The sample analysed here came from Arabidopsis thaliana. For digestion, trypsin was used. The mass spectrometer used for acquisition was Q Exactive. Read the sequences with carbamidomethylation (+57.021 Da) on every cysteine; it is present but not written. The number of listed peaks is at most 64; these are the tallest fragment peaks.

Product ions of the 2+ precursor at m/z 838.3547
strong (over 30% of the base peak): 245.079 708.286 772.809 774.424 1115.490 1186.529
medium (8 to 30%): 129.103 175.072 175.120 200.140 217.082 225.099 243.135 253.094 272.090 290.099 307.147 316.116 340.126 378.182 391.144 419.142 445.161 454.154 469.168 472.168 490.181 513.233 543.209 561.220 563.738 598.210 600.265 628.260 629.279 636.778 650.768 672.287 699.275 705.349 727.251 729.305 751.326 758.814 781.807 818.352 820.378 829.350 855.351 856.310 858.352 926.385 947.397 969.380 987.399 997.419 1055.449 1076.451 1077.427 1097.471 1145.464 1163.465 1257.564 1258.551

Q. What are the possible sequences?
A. SSDEAAKEEESHDEL
How sure: confident

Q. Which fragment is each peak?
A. 175.072: b_2; 200.140: internal AK; 217.082: internal ES; 225.099: internal SH; 243.135: y_2-H2O; 245.079: internal DE; 253.094: internal HD; 272.090: b_3-H2O; 290.099: b_3; 316.116: internal DEA; 340.126: internal SHD; 419.142: b_4; 469.168: internal ESHD; 472.168: b_5-H2O; 490.181: b_5; 513.233: y_4; 543.209: b_6-H2O; 561.220: b_6; 600.265: y_5; 629.279: y_11++; 650.768: b_12++; 672.287: b_7-NH3; 699.275: b_13-H2O++; 708.286: b_13++; 729.305: y_6; 751.326: y_13++; 772.809: b_14++; 818.352: b_8; 829.350: prec-H2O++; 858.352: y_7; 947.397: b_9; 969.380: y_8-H2O; 987.399: y_8; 1076.451: b_10; 1097.471: y_9-H2O; 1115.490: y_9; 1145.464: b_11-H2O; 1163.465: b_11; 1186.529: y_10; 1257.564: y_11

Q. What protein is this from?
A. Heat shock 70 kDa protein 17 (HSP70-17, F4JMJ1), residues 853 to 867 (other genes whose proteins hold it: 3).